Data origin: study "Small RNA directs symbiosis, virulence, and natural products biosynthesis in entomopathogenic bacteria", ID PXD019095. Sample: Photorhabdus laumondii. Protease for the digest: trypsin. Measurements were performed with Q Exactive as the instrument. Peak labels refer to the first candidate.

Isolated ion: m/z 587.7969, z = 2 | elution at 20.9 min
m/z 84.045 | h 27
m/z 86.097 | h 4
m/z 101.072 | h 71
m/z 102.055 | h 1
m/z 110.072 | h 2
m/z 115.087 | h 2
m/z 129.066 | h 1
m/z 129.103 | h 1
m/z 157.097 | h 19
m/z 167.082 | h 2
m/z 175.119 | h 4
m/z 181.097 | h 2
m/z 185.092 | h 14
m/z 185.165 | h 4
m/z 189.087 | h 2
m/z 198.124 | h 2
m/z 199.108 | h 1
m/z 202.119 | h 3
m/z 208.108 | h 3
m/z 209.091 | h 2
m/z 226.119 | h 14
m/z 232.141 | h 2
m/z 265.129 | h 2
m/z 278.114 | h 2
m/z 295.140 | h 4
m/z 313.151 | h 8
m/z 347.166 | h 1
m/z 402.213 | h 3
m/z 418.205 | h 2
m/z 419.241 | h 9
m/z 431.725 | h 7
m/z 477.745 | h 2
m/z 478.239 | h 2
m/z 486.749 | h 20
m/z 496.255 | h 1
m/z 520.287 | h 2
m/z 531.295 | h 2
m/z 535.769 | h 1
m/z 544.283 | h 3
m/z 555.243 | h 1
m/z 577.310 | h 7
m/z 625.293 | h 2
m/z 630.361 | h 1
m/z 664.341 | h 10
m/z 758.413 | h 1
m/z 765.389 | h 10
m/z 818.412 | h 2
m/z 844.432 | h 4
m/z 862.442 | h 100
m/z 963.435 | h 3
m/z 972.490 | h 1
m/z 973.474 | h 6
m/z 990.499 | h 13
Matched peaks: y1 +R 175.12, y3 +PF 419.24, y4 +T 520.29, y5 +G 577.31, y6 +S 664.34, y7 +T 765.39, y8 +P 862.44, y8^2 431.73, y9 +Q 990.50, y10^2 +P 544.28, b2 +SP 185.09, b3 +Q 313.15, y3-NH3 402.21, y8-H2O 844.43, y9-H2O 972.49, y9-NH3 973.47, y9-H2O^2 486.75, y10-NH3^2 535.77, b2-H2O 167.08, b3-H2O 295.14, a2 157.10, internal-PT-H2O 181.10, internal-TS 189.09, internal-PQ-CO 198.12, internal-PT 199.11, internal-PQ 226.12, Q-NH3 immonium 84.05, Q immonium 101.07
Candidate peptides:
* SPQPTSGTPFR [99%]
Modified residues: none
Chemical formula: C51H79N15O17
Calculated monoisotopic mass: 1173.5778 Da
Precursor error: +1.2 ppm
Share of listed intensity explained: 88%
Cleavages seen: 9 of 10
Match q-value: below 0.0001
Organism: Photorhabdus laumondii